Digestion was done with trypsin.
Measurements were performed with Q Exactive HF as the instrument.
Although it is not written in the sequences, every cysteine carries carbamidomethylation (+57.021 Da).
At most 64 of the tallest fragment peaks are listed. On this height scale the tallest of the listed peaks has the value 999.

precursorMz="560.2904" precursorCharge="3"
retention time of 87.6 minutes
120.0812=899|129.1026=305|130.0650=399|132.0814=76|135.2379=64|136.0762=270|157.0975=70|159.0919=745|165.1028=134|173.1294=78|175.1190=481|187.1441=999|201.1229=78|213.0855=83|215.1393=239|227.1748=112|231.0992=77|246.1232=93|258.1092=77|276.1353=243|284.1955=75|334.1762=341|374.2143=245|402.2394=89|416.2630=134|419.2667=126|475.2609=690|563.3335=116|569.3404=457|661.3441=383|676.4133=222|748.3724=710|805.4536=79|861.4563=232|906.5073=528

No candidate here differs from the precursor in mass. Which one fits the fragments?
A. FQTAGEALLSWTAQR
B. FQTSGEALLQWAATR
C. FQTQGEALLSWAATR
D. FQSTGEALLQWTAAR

A = FQTAGEALLSWTAQR. Matched ions (b and y): 7 for A, 2 for B, 2 for C and 2 for D.

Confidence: high
Marked peaks: imm. F at 120.0812, imm. W at 159.0919, int(LS-CO) at 173.1294, y1 at 175.1190, int(LS) at 201.1229, int(LL) at 227.1748, int(AGE) at 258.1092, b2 at 276.1353, y3 at 374.2143, y4 at 475.2609, y5 at 661.3441, y6 at 748.3724, y7 at 861.4563
Probably co-isolated: TLTELFGLAR (2+, m/z 560.82): b2 at 215.1393, y4 at 416.2630, y5 at 563.3335, y6 at 676.4133, y7 at 805.4536, y8 at 906.5073